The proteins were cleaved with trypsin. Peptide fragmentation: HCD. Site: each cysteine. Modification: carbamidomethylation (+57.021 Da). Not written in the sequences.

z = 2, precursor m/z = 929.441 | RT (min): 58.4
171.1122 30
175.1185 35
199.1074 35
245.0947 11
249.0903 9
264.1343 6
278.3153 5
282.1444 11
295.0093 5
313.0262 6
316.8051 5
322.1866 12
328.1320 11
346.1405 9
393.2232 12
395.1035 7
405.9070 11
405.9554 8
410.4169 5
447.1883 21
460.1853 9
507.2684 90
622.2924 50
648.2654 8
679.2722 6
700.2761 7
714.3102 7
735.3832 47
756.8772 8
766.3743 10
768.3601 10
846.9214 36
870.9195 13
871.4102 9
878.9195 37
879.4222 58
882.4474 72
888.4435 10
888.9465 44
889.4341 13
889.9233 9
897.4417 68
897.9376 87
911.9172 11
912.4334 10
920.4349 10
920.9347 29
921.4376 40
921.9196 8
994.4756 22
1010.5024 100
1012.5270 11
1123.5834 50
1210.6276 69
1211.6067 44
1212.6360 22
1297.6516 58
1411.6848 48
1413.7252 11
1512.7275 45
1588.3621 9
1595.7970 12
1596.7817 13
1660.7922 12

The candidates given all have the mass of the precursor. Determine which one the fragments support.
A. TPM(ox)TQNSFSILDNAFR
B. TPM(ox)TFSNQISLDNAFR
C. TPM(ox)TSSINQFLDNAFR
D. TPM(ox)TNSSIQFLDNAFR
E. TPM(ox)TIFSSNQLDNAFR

D
Matching b and y ions: 13 for A, 13 for B, 15 for C, 19 for D and 13 for E.

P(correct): 99%
Explained peaks:
171.1122	a2+
175.1185	y1+
199.1074	b2+
245.0947	internal PM(ox)
249.0903	internal M(ox)T
282.1444	b3-CH4SO+
322.1866	y2+
328.1320	b3-H2O+
346.1405	b3+
393.2232	y3+
447.1883	b4+
460.1853	internal PM(ox)TN
507.2684	y4+
622.2924	y5+
648.2654	b6+
735.3832	y6+
756.8772	y13++
846.9214	y15-CH4SO++
878.9195	y15++
879.4222	y15++ M+1
882.4474	y7+
897.4417	precursor-CH4SO++
897.9376	precursor-CH4SO++ M+1
920.4349	precursor-H2O++
920.9347	precursor-NH3++
921.4376	precursor-NH3++ M+1
1010.5024	y8+
1123.5834	y9+
1210.6276	y10+
1297.6516	y11+
1411.6848	y12+
1512.7275	y13+